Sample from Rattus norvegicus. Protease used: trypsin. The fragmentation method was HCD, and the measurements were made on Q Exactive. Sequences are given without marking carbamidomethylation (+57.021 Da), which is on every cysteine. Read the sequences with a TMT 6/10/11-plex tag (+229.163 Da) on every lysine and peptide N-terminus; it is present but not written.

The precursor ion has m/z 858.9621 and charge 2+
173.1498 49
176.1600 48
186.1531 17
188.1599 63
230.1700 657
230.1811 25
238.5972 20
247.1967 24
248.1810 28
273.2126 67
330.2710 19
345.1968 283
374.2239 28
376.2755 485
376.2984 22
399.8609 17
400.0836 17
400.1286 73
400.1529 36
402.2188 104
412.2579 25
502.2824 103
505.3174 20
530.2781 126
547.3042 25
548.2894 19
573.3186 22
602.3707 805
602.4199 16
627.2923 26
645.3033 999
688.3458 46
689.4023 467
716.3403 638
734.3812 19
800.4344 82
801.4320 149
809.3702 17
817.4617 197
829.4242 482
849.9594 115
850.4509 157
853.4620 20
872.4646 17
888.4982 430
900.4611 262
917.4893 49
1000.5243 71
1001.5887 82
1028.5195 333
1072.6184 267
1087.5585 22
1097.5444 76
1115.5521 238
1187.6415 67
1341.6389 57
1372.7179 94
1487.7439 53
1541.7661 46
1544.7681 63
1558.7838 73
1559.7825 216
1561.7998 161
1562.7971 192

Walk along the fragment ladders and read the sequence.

The neutral mass calculated from the precursor m/z 858.9621 and charge 2+ is 1715.910 Da.

y ladder, starting at 19.018 for water plus a proton, read from the C-terminus:
y1 376.2755: +357.2577 = K(+229.16)
y2 505.3174: +129.0419 = E
y3 602.3707: +97.0533 = P
y4 689.4023: +87.0316 = S
y5 817.4617: +128.0594 = Q
y6 888.4982: +71.0365 = A
y7 1001.5887: +113.0905 = L/I
y8 1072.6184: +71.0297 = A
y9 1187.6415: +115.0231 = D
y11 1372.7179: +185.0764 = tentatively A + N, or G + Q, order unknown
Final y -> MH+: 344.20 = D with the terminal +229.16

b series, N-terminal end first, starting from the mass of a proton (1.007):
b1 345.1968: +344.1895 = D with the terminal +229.16
b2 402.2188: +57.0220 = G
b3 530.2781: +128.0593 = Q
b4 645.3033: +115.0252 = D
b5 716.3403: +71.0370 = A
b6 829.4242: +113.0839 = L/I
b7 900.4611: +71.0369 = A
b8 1028.5195: +128.0584 = Q
b9 1115.5521: +87.0326 = S
b11 1341.6389: +226.0868 = tentatively E + P, order unknown
From the last b ion to the whole peptide (MH+, less water): 357.27 = K(+229.16)

Answer: the peptide is DGQDAIAQSPEK, with calculated mass 1715.910 Da. The steps do not tell L from I, so the letters chosen there are not shown by the ladders.

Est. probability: 99%
Peak assignments: {"y1": 376.2755, "y2": 505.3174, "y3": 602.3707, "y4": 689.4023, "y5": 817.4617, "y6": 888.4982, "y7": 1001.5887, "y8": 1072.6184, "y9": 1187.6415, "y11": 1372.7179, "b1": 345.1968, "b2": 402.2188, "b3": 530.2781, "b4": 645.3033, "b5": 716.3403, "b6": 829.4242, "b7": 900.4611, "b8": 1028.5195, "b9": 1115.5521, "b11": 1341.6389, "y5-NH3": 800.4344, "b4-H2O": 627.2923, "b9-H2O": 1097.5444, "a2": 374.2239, "a3": 502.2824, "a5": 688.3458, "a6": 801.4320, "a7": 872.4646, "a8": 1000.5243, "a9": 1087.5585, "precursor-H2O^2": 849.9594, "precursor-NH3^2": 850.4509, "intact tag": 230.1700}